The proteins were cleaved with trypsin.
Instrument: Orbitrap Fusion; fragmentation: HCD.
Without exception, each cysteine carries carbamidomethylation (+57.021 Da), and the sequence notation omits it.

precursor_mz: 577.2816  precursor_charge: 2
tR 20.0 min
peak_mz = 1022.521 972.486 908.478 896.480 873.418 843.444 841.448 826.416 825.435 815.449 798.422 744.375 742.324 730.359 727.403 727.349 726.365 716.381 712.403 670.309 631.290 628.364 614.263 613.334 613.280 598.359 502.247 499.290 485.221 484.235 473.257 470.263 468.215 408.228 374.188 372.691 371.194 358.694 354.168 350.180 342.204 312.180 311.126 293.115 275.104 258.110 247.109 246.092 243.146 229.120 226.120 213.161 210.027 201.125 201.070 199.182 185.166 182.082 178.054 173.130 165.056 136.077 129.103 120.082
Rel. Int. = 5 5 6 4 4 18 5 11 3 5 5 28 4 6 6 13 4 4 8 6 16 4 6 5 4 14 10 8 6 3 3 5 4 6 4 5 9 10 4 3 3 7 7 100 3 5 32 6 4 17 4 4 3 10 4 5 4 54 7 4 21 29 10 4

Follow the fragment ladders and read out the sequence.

The precursor is at m/z 577.2816, its charge is 2+, and its neutral mass is 1152.549 Da.

y series (read from the C-terminus; start 19.018, water plus a proton):
y1 182.082: +163.064 = Y
y2 311.126: +129.044 = E
y? 908.478: +597.352 = a gap (residues unknown)
y? 1022.521: +114.043 = N
What is left from the last y ion to MH+: 131.03 = M

Take a proton (1.007) as the start and read the b series from the N-terminus:
b2 246.092: +245.085 = a gap consistent with M + N
b3 374.188: +128.096 = K
b4 502.247: +128.059 = Q
b5 631.290: +129.043 = E
b6 744.375: +113.085 = L/I
b7 843.444: +99.069 = V
b8 972.486: +129.042 = E
MH+ minus water minus the last b ion: 163.06 = Y

MNKQELVEY, calculated mass 1152.549 Da, is the peptide that was matched. Note that the steps do not separate L from I.

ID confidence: very high, 99%
Peaks accounted for: 136.077 = imm(Y), 182.082 = y1, 185.166 = int LV-CO, 201.125 = int VE-CO, 213.161 = int LV, 229.120 = int VE, 243.146 = int NK, 246.092 = b2, 258.110 = int QE, 293.115 = y2-H2O, 311.126 = y2, 342.204 = int ELV, 371.194 = int QEL, 372.691 = b6²⁺, 374.188 = b3, 470.263 = int QELV, 484.235 = b4-H2O, 485.221 = b4-NH3, 499.290 = int KQEL, 502.247 = b4, 613.280 = b5-H2O, 614.263 = b5-NH3, 631.290 = b5, 716.381 = a6, 726.365 = b6-H2O, 727.349 = b6-NH3, 744.375 = b6, 815.449 = a7, 825.435 = b7-H2O, 826.416 = b7-NH3, 843.444 = b7, 908.478 = y7, 972.486 = b8, 1022.521 = y8